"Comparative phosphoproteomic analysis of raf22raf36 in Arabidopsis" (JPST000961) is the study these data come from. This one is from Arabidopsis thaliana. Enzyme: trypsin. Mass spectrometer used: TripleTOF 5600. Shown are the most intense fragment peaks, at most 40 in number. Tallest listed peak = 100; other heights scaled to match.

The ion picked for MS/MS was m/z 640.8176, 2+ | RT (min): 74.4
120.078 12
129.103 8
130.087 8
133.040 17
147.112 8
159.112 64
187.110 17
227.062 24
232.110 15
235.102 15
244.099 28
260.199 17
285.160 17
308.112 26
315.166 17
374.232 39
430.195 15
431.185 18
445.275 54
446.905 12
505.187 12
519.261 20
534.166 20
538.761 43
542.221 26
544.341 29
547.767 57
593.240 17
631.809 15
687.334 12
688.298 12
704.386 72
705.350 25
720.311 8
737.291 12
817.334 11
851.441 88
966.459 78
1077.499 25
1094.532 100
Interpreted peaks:
m/z 1094.53: y9
m/z 851.44: y7
m/z 966.46: y8
m/z 704.39: y6
m/z 159.11: a2
m/z 547.77: y9(2+)
m/z 445.28: y4
m/z 538.76: y9-18(2+)
m/z 544.34: y5
m/z 1077.50: y9-17
m/z 187.11: b2
m/z 260.20: y2
m/z 315.17: b3
m/z 430.20: b4
m/z 631.81: precursor-18(2+)
m/z 737.29: b6
m/z 129.10: y1-18
m/z 130.09: y1-17
m/z 147.11: y1
Peptide: SVQDFC[+57.0215]VANLK (0.99)
Modified residues: carbamidomethylation on C6
Elemental formula: C55H89N15O18S
Calculated mass: 1279.6231 Da
Precursor mass error: -1.9 ppm
Bonds covered: 8 of 10
Order not fixed by the main ion series: S1-V2, A8-N9